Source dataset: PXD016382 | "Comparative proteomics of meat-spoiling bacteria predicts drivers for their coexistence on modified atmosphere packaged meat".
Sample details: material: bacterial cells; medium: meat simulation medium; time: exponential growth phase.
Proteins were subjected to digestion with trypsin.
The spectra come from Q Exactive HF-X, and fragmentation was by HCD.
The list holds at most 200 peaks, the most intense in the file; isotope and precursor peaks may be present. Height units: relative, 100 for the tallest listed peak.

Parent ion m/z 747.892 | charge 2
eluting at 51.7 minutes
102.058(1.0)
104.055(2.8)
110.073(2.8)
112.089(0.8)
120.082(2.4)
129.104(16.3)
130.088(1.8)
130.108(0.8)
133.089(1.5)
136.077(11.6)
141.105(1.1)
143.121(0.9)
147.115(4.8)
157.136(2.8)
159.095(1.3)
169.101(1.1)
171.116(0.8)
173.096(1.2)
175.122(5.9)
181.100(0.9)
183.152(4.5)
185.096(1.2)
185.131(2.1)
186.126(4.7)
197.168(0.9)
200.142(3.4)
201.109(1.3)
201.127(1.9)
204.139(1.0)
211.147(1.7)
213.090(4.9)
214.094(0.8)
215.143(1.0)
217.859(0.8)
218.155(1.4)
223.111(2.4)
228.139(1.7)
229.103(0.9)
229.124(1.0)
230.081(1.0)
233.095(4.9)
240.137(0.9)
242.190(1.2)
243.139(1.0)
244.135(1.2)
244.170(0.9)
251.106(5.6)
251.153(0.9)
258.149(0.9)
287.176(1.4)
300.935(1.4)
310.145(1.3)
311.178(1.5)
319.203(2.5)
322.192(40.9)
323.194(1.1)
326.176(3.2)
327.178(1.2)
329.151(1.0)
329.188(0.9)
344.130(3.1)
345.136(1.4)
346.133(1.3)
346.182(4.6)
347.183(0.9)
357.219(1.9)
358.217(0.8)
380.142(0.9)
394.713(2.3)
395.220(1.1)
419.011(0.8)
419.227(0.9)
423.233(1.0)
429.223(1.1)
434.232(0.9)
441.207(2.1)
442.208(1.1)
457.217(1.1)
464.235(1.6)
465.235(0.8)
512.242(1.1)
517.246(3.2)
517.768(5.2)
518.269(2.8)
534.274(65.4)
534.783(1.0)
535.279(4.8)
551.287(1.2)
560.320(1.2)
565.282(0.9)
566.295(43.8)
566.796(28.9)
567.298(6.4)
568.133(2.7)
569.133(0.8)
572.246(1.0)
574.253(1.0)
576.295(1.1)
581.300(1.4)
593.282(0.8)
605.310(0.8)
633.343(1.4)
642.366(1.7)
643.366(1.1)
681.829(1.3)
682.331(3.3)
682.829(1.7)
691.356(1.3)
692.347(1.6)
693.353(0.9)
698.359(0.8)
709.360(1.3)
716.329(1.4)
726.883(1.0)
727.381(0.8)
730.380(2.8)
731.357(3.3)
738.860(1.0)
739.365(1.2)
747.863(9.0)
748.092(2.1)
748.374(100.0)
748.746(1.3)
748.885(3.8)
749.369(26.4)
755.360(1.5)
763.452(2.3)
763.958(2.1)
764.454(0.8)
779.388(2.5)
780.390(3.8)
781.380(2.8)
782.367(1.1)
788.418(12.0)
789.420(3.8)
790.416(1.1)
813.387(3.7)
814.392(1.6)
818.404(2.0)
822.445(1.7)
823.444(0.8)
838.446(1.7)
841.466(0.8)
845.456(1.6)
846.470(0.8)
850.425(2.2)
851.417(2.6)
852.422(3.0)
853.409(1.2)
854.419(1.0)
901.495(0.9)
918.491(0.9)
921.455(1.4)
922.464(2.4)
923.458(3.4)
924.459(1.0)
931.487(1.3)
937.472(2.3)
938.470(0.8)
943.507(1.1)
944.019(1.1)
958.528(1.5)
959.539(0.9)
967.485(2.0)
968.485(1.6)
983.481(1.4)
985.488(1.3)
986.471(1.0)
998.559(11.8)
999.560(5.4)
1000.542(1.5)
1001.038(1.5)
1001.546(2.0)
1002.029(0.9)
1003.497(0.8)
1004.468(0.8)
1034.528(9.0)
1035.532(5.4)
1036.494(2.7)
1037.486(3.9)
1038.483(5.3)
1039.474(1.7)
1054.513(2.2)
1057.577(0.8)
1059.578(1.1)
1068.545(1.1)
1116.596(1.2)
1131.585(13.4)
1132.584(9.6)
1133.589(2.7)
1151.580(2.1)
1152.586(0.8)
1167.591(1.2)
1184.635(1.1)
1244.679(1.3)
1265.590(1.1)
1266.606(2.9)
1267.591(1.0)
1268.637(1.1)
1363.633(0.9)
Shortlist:
1) YSLPPDIQFDTAK: 90%
PTMs: none; Molecular formula: C69H103N15O22; Calculated monoisotopic mass: 1493.7402 Da; Share of listed intensity explained: 29%; Source protein: Arginine repressor (argR, A0AAW9K503); Residues: 62-74; Observed mass: 1493.769 Da; Residues the ladder does not order: Y1-S2
Assignments:
- 120.082: imm F
- 129.104: y1-H2O
- 130.088: y1-NH3
- 130.108: y1-H2O iso1
- 136.077: imm Y
- 147.115: y1
- 200.142: y2-H2O
- 201.127: y2-NH3
- 218.155: y2
- 223.111: a2
- 233.095: b2-H2O
- 251.106: b2
- 310.145: internal-PPD
- 319.203: y3
- 326.176: internal-PDI
- 327.178: internal-PDI iso1
- 346.182: b3-H2O
- 347.183: b3-H2O iso1
- 434.232: y4
- 517.768: y9^2
- 518.269: y9^2 iso1
- 551.287: internal-PPDIQ
- 566.295: y10^2
- 566.796: y10^2 iso1
- 567.298: y10^2 iso2
- 581.300: y5
- 691.356: y6-H2O
- 698.359: internal-PPDIQF
- 709.360: y6
- 716.329: internal-PDIQFD
- 822.445: y7
- 823.444: y7 iso1
- 937.472: y8
- 938.470: y8 iso1
- 1034.528: y9
- 1035.532: y9 iso1
- 1131.585: y10
- 1132.584: y10 iso1
- 1133.589: y10 iso2